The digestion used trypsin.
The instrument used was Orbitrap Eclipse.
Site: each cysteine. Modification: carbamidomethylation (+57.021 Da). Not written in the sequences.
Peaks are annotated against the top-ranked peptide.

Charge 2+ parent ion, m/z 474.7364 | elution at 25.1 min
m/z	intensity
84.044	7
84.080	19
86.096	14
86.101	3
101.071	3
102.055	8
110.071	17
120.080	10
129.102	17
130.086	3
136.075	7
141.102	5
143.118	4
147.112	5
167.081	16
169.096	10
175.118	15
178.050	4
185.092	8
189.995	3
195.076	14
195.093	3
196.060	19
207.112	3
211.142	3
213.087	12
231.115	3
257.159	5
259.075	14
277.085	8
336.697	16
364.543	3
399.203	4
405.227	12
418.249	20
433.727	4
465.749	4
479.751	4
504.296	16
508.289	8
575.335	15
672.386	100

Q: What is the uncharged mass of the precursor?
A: A neutral mass of 947.458 Da follows from (m/z − 1.00728) × 2.

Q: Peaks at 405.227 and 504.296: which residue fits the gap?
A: Subtraction gives 99.069, which matches the residue mass of valine (V) (99.068).

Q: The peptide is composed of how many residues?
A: Residues: 8.

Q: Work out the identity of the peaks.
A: 84.044 is imm E-H2O, 102.055 is a1, 141.102 is int(PA-CO), 169.096 is int(PA), 175.118 is y1, 213.087 is b2-CH4SO, 231.115 is int(VM), 257.159 is y2-NH3, 259.075 is b2-H2O, 277.085 is b2, 336.697 is y6++, 399.203 is int(PAVM), 405.227 is y3, 504.296 is y4, 575.335 is y5, 672.386 is y6

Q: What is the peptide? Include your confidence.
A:
1) EM[Oxidation]PAVMVR [confident]

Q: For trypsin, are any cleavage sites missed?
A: The peptide contains none.

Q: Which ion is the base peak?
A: The peak at m/z 672.386 is assigned to y6, which represents the last 6 residues (PAVMVR), charge 1+.